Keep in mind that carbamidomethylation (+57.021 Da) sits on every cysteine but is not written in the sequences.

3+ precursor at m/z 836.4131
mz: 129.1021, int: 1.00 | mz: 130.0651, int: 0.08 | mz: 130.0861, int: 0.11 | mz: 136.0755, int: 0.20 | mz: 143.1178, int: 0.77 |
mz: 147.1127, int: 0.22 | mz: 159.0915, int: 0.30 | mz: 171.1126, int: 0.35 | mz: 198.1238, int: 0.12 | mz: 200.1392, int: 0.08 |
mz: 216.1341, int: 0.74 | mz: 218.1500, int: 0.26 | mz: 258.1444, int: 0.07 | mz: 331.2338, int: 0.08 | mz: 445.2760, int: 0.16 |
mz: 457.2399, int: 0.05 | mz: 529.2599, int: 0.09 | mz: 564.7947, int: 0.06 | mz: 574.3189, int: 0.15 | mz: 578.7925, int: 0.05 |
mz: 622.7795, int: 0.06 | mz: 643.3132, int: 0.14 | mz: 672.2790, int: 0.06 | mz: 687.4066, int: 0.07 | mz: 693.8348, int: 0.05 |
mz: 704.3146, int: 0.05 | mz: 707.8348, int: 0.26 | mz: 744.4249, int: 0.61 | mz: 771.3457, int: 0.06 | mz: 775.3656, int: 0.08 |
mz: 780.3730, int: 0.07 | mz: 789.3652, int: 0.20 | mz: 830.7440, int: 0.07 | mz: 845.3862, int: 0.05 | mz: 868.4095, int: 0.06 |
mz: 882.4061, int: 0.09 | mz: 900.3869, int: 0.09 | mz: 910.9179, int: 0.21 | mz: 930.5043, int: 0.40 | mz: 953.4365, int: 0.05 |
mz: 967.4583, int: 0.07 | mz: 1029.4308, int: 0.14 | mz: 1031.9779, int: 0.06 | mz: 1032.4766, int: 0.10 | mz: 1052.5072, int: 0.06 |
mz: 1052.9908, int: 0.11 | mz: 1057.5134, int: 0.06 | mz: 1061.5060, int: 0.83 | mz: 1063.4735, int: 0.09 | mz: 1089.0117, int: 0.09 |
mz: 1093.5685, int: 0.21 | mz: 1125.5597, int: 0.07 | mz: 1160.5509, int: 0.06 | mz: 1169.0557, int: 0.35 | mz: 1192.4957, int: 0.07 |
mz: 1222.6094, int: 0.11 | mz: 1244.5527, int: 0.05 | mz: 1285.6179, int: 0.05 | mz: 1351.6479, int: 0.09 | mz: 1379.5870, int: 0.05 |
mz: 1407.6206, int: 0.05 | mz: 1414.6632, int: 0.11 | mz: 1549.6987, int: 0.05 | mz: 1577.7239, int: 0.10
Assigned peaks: [(147.1127, "y1 +K"), (218.1500, "y2 +A"), (331.2338, "y3 +L"), (445.2760, "y4 +N"), (574.3189, "y5 +E"), (687.4066, "y6 +I"), (744.4249, "y7 +G"), (930.5043, "y8 +W"), (1093.5685, "y9 +Y"), (1222.6094, "y10 +E"), (1351.6479, "y11 +E"), (1061.5060, "y17^2+"), (1169.0557, "y19^2+ +SK"), (171.1126, "b2 +AV"), (258.1444, "b3 +S"), (1057.5134, "b9"), (529.2599, "b9^2+"), (578.7925, "b10^2+ +V"), (1285.6179, "b11 +E"), (1414.6632, "b12 +E"), (707.8348, "b12^2+"), (1577.7239, "b13 +Y"), (789.3652, "b13^2+"), (882.4061, "b14^2+ +W"), (910.9179, "b15^2+ +G"), (967.4583, "b16^2+ +I"), (1031.9779, "b17^2+ +E"), (129.1021, "y1-18"), (130.0861, "y1-17"), (200.1392, "y2-18"), (457.2399, "y8-17^2+"), (1052.9908, "y17-17^2+"), (1160.5509, "y19-17^2+"), (143.1178, "a2"), (830.7440, "p-17^3+"), (198.1238, "int SK-18"), (216.1341, "int SK"), (672.2790, "int PCREE"), (771.3457, "int PCREEV"), (136.0755, "imm. Y"), (159.0915, "imm. W"), (1032.4766, "b17^2+ iso1")]
Plausible peptides: {"AVSKPCREEVEEYWGIENLAK": "firm"}
Modified residues: only the fixed ones | Calculated monoisotopic mass: 2506.2162 Da | Precursor mass error: +0.5 ppm | Explained intensity: 85% | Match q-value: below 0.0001 | Observed mass: 2506.217 Da

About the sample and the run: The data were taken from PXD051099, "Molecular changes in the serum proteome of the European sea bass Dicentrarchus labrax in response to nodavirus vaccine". Sample organism: Dicentrarchus labrax. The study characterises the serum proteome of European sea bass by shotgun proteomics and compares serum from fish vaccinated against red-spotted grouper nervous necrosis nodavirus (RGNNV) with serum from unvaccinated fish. The sample: material: blood serum. The proteins had been digested by trypsin. Measurements were performed with Orbitrap Exploris 480 as the instrument.